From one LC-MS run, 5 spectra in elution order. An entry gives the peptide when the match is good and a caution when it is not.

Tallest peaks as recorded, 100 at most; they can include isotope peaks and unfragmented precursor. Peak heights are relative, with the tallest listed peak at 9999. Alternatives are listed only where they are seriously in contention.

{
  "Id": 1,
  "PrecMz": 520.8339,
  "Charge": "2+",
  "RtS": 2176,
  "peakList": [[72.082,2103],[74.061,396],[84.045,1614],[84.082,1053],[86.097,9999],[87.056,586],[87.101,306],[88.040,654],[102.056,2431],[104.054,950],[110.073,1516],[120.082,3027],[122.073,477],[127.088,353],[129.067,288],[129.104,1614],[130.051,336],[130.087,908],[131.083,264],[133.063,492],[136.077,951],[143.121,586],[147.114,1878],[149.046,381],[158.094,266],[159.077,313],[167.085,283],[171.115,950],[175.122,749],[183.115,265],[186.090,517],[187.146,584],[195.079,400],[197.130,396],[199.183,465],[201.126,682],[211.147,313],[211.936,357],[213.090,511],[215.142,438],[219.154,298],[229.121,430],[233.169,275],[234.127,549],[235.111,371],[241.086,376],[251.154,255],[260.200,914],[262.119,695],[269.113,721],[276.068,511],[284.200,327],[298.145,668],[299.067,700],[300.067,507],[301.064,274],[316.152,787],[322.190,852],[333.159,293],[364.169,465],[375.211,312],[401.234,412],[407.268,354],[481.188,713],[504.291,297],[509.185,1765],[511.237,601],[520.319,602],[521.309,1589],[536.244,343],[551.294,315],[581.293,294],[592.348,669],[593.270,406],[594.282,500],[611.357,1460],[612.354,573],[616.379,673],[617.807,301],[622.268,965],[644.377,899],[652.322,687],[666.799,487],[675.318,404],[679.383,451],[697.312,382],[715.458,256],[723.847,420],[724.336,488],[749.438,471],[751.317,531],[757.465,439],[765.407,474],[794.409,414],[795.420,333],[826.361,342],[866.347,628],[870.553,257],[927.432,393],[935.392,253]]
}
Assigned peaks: 147.114 -> y1 +K | 644.377 -> y6 | 757.465 -> y7 +I | 870.553 -> y8 +L | 171.115 -> b2 +VA | 284.200 -> b3 +L | 129.104 -> y1-H2O | 130.087 -> y1-NH3 | 143.121 -> a2 | 72.082 -> V immonium | 84.045 -> Q-NH3 immonium | 84.082 -> K-NH3 immonium | 86.097 -> L/I immonium | 87.056 -> N immonium | 87.101 -> L/I immonium 13C
Proposed sequence: VALINAAIQK (0.40)

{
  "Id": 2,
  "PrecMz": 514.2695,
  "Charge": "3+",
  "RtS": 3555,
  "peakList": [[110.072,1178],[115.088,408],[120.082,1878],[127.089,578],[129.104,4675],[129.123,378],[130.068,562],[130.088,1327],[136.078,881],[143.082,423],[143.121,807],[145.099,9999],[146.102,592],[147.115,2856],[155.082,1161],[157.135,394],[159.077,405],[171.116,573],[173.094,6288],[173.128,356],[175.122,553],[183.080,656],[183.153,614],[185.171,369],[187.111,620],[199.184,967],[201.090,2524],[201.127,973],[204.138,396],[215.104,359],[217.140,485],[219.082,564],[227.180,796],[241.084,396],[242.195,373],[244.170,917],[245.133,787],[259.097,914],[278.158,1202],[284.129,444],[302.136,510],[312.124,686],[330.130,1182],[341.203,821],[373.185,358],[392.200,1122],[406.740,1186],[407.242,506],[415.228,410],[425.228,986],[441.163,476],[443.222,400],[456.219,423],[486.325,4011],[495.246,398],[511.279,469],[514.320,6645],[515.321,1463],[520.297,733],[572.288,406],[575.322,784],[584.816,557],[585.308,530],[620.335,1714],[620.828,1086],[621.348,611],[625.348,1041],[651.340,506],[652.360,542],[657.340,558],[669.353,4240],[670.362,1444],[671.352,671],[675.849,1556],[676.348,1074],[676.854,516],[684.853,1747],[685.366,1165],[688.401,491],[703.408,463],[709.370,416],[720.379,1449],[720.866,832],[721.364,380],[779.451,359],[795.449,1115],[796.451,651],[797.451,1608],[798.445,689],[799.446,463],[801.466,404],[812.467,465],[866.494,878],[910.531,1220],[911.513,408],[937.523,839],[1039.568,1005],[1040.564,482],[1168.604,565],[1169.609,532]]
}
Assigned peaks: 147.115 -> y1 +K | 278.158 -> y2 +M | 425.228 -> y3 +F | 572.288 -> y4 +F | 669.353 -> y5 +P | 797.451 -> y6 +K | 910.531 -> y7 +L | 1039.568 -> y8 +E | 520.297 -> y8 2+ | 1168.604 -> y9 +E | 584.816 -> y9 2+ | 620.335 -> y10 2+ +A | 684.853 -> y11 2+ +E | 720.379 -> y12 2+ +A | 173.094 -> b2 +TA | 302.136 -> b3 +E | 129.104 -> y1-H2O | 130.088 -> y1-NH3 | 511.279 -> y8-H2O 2+ | 675.849 -> y11-H2O 2+ | 155.082 -> b2-H2O | 284.129 -> b3-H2O | 145.099 -> a2 | 183.080 -> internal AE-H2O | 201.090 -> internal AE | 241.084 -> internal EE-H2O | 245.133 -> internal PF | 259.097 -> internal EE | 392.200 -> internal PFF | 443.222 -> internal AEEL | 120.082 -> F immonium | 146.102 -> a2 13C | 670.362 -> y5 13C | 676.348 -> y11-H2O 2+ 13C | 676.854 -> y11-H2O 2+ 13C2 | 1040.564 -> y8 13C | 1169.609 -> y9 13C
Proposed sequence: TAEAEELKPFFMK (0.99)
Chemical formula: C71H109N15O21S; Mass error: +14.5 ppm; Intensity explained: 55%; Backbone bonds with an ion: 12 of 12

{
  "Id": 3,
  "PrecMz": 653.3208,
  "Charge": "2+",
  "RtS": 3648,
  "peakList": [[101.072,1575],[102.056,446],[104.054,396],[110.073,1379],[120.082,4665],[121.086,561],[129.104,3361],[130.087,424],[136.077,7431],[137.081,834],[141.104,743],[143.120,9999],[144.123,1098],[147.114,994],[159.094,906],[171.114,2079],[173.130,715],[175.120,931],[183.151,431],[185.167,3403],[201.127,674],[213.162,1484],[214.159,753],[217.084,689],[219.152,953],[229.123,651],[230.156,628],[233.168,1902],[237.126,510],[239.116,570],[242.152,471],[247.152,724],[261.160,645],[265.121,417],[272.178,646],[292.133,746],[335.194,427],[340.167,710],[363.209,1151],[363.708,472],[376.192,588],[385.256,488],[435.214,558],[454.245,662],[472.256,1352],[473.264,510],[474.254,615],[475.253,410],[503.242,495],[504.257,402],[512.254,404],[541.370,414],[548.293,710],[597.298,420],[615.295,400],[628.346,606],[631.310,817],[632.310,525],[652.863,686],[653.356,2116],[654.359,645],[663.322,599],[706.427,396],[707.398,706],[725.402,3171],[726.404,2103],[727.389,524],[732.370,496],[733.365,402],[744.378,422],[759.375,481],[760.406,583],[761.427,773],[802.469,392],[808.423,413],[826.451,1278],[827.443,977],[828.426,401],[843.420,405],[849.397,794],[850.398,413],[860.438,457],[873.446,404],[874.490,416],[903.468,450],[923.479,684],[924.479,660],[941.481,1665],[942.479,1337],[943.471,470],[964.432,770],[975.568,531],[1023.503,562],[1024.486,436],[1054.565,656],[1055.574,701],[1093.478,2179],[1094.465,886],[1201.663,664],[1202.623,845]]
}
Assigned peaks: 175.120 -> y1 +R | 548.293 -> y4 +LME | 663.322 -> y5 +D | 849.397 -> y6 +W | 964.432 -> y7 +D | 1093.478 -> y8 +E | 213.162 -> b2 +IV | 185.167 -> a2 | 102.056 -> E immonium | 104.054 -> M immonium | 159.094 -> W immonium | 850.398 -> y6 13C
Proposed sequence: IVEDWDLMER (0.90)
Chemical formula: C57H88N14O19S; Mass error: +15.3 ppm; Intensity explained: 13%; Backbone bonds with an ion: 6 of 9

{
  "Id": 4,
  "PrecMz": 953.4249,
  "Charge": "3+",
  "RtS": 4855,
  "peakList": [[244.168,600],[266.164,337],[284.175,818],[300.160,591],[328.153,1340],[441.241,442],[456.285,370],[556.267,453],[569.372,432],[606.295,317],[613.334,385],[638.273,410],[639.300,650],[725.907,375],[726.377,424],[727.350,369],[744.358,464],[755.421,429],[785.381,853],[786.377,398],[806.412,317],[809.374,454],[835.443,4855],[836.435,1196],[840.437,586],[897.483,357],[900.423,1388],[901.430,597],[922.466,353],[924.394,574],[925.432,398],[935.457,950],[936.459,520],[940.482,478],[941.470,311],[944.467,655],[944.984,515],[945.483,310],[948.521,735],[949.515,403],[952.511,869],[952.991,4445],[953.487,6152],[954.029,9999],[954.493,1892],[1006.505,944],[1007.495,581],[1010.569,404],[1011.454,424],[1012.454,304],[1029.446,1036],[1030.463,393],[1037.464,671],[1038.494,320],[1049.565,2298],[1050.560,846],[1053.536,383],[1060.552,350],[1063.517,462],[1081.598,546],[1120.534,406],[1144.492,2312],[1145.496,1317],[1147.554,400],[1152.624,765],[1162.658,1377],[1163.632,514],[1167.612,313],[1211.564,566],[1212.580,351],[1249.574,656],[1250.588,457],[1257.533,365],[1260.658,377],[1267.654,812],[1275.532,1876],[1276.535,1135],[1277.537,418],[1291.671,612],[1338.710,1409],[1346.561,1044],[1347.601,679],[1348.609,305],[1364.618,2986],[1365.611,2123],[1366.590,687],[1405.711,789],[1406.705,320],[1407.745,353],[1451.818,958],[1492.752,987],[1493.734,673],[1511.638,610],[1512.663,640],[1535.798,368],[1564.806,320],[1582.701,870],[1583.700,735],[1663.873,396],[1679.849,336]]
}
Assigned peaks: 284.175 -> y2 +HK | 613.334 -> y5 +ESI | 785.381 -> y7 +GD | 900.423 -> y8 +D | 1029.446 -> y9 +E | 1144.492 -> y10 +D | 1275.532 -> y11 +M | 638.273 -> y11 2+ | 1346.561 -> y12 +A | 1007.495 -> b9 | 1512.663 -> b14 | 266.164 -> y2-H2O | 1011.454 -> y9-H2O | 1257.533 -> y11-H2O | 1347.601 -> b13-H2O | 786.377 -> y7 13C | 901.430 -> y8 13C | 1012.454 -> y9-H2O 13C | 1145.496 -> y10 13C | 1276.535 -> y11 13C | 1277.537 -> y11 13C2 | 1348.609 -> b13-H2O 13C
Proposed sequence: [Carbamyl]-ADVLDLHEAGGEDFAMDEDGDESIHK (0.30)

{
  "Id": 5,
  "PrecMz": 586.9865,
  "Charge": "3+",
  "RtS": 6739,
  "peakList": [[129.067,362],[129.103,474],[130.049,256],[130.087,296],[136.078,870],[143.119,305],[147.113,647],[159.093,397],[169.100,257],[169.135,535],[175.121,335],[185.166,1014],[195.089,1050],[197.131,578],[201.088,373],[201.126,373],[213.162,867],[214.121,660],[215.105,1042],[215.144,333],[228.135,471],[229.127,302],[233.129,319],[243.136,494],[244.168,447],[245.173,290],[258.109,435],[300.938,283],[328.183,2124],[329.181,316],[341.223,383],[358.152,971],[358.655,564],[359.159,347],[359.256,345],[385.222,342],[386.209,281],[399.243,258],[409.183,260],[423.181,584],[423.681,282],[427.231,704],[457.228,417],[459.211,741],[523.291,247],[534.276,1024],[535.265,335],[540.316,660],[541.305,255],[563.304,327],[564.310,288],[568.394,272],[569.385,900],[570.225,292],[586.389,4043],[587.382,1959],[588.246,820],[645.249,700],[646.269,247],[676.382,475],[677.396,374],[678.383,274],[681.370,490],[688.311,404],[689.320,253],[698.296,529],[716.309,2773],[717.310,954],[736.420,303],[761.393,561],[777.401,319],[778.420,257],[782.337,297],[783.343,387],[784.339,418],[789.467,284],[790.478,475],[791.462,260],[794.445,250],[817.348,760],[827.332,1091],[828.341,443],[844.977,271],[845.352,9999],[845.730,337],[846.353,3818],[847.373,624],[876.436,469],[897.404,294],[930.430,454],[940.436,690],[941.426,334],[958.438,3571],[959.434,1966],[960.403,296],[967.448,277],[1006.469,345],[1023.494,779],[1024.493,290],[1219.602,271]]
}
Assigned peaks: 147.113 -> y1 +K | 534.276 -> y4 +MQQ | 761.393 -> y6 +NL | 876.436 -> y7 +D | 1023.494 -> y8 +F | 1219.602 -> y10 +PV | 214.121 -> b2 +VN | 427.231 -> b4 +NV | 540.316 -> b5 +L | 129.103 -> y1-H2O | 130.087 -> y1-NH3 | 385.222 -> y3-H2O | 386.209 -> y3-NH3 | 1006.469 -> y8-NH3 | 523.291 -> b5-NH3 | 1024.493 -> y8 13C
Proposed sequence: VNNVLPVFDNLMQQK (0.90)
Chemical formula: C78H127N21O23S; Mass error: +13.8 ppm; Intensity explained: 11%; Backbone bonds with an ion: 8 of 14

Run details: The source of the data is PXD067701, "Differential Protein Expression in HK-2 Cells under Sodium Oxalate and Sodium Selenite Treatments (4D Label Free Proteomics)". The sample was obtained from Homo sapiens. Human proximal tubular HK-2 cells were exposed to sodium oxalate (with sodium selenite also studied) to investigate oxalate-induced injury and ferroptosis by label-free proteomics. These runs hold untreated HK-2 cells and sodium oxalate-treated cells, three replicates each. Digestion protease: trypsin. These are HCD spectra acquired on Q Exactive.